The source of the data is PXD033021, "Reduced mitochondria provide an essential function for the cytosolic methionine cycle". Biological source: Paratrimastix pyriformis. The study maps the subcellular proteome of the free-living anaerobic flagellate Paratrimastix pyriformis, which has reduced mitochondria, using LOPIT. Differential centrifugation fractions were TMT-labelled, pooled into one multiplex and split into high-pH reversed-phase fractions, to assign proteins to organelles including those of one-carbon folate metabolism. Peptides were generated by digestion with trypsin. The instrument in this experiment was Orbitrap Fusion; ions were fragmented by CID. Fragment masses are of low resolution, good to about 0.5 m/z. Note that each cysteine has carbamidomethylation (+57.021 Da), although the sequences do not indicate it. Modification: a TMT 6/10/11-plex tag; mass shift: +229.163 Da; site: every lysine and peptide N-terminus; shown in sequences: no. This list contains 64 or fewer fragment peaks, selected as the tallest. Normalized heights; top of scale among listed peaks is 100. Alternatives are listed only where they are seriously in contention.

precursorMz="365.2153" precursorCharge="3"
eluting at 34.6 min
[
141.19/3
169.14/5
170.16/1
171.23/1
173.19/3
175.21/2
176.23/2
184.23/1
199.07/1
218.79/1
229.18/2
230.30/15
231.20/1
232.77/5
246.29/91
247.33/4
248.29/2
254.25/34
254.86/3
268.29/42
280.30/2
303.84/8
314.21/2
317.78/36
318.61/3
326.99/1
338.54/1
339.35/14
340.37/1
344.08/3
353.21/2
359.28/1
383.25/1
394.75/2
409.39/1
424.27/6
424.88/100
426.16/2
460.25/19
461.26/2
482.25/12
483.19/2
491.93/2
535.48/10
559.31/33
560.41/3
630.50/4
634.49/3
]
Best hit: HPAVVDAR, 0.99
Modifications: only the fixed ones | Molecular formula: C45[13C]4H81N14[15N]O13 | Monoisotopic mass: 1092.6243 Da | Share of listed intensity explained: 73% | Bond coverage: 4 of 7 | Protein: ubiquitinyl hydrolase 1 (PAPYR_9203, A0ABQ8UD28) | Position in protein: 999-1006 | Taxon: Paratrimastix pyriformis | Residues the ladder does not order: H1-P2, V5-D6, A7-R8
Ion assignments:
246.29  y2
559.31  y5
630.50  y6
232.77  b2(2+)
535.48  b3
268.29  b3(2+)
634.49  b4
317.78  b4(2+)
424.88  b6(2+)
339.35  a1
460.25  y4 or b7(2+)
560.41  y5+i